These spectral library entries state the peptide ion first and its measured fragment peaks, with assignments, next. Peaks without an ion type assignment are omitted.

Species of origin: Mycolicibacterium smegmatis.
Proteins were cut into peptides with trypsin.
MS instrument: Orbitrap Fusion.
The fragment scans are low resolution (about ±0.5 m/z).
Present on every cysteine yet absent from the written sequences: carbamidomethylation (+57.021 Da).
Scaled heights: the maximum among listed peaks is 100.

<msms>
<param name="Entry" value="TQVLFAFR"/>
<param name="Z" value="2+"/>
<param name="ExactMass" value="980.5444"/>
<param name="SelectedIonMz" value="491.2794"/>
<mz_array>120.21 158.07 175.14 202.11 212.14 213.09 230.14 322.19 329.31 376.17 393.17 424.32 523.25 540.28 541.24 653.43 654.38 752.40 753.44 863.39 864.31</mz_array>
<intensity_array>9 4 21 5 11 11 100 10 15 9 16 5 8 39 7 81 18 96 31 10 1</intensity_array>
<ann>"imm F" "y(1)-NH3" "y(1)" "a(2)" "b(2)-H2O" "b(2)-NH3" "b(2)" "y(2)" "b(3)" "y(3)-NH3" "y(3)" "b(4)-H2O" "y(4)-NH3" "y(4)" "y(4) isotope" "y(5)" "y(5) isotope" "y(6)" "y(6) isotope" "y(7)-NH3" "y(7)-NH3 isotope"</ann>
</msms>
Confidence: 99%

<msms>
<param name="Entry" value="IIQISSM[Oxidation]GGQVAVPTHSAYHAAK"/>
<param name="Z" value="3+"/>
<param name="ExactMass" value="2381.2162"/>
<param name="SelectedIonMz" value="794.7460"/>
<mz_array>129.09 136.03 199.22 201.17 227.19 289.06 355.29 356.22 426.24 494.24 542.00 589.42 591.60 871.37 985.56 986.52 1082.67 1083.63 1181.61 1252.67</mz_array>
<intensity_array>15 10 100 21 42 6 62 10 18 10 39 12 22 14 9 7 87 45 8 13</intensity_array>
<ann>"y(1)-H2O" "imm Y" "a(2)" "y(2)-NH3" "b(2)" "y(3)" "b(3)" "b(3) isotope" "y(4)" "y(14)³⁺" "y(10)²⁺" "y(5)" "y(11)²⁺" "y(17)²⁺" "y(9)" "y(9) isotope" "y(10)" "y(10) isotope" "y(11)" "y(12)"</ann>
</msms>
Confidence: 99%

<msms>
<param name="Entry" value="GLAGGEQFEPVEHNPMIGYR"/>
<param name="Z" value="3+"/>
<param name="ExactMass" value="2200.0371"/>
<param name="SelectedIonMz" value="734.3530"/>
<mz_array>120.19 136.11 143.06 157.01 171.12 175.08 214.12 242.17 395.17 736.46 987.39 1312.73</mz_array>
<intensity_array>15 55 82 34 63 57 15 100 25 27 19 30</intensity_array>
<ann>"imm F" "imm Y" "a(2)" "y(1)-H2O" "b(2)" "y(1)" "a(3)" "b(3)" "y(3)" "y(6)" "y(8)" "y(11)"</ann>
</msms>
Confidence: 99%

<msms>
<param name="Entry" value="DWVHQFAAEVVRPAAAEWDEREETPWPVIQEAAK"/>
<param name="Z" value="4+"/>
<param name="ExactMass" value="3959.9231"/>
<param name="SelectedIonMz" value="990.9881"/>
<mz_array>120.19 129.10 130.09 147.16 218.14 274.15 284.11 289.23 302.12 418.17 538.31 539.16 546.23 659.42 666.33 855.50 959.87 1036.49 1068.74 1090.27 1099.63 1101.93 1142.99 1188.08</mz_array>
<intensity_array>5 15 18 20 13 23 15 16 43 11 16 7 12 8 17 16 21 40 13 14 86 29 21 100</intensity_array>
<ann>"imm F" "y(1)-H2O" "y(1)-NH3" "y(1)" "y(2)" "a(2)" "b(2)-H2O" "y(3)" "b(2)" "y(4)" "b(4)" "b(4) isotope" "y(5)" "y(6)" "b(5)" "y(8)" "y(25)³⁺" "b(26)³⁺" "b(27)³⁺" "b(19)²⁺" "y(29)³⁺" "b(28)³⁺" "y(19)²⁺" "y(31)³⁺"</ann>
</msms>
Confidence: 99%

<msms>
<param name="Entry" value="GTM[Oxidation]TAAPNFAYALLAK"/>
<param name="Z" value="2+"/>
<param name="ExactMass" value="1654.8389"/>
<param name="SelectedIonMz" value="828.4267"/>
<mz_array>129.16 136.06 141.11 147.16 159.07 200.10 218.21 313.18 331.25 389.15 444.24 460.18 515.31 531.21 678.40 679.32 749.49 760.36 890.44 896.62 1107.59 1178.72 1179.70 1249.69</mz_array>
<intensity_array>45 23 18 31 27 48 20 28 30 31 38 61 35 45 33 19 44 15 16 14 100 56 40 17</intensity_array>
<ann>"y(1)-H2O" "imm Y" "b(2)-H2O" "y(1)" "b(2)" "y(2)-H2O" "y(2)" "y(3)-H2O" "y(3)" "b(4)-H2O" "y(4)" "b(5)-H2O" "y(5)" "b(6)-H2O" "y(6)" "y(6) isotope" "y(7)" "b(8)" "b(9)-NH3" "y(8)" "y(10)" "y(11)" "y(11) isotope" "y(12)"</ann>
</msms>
Confidence: 99%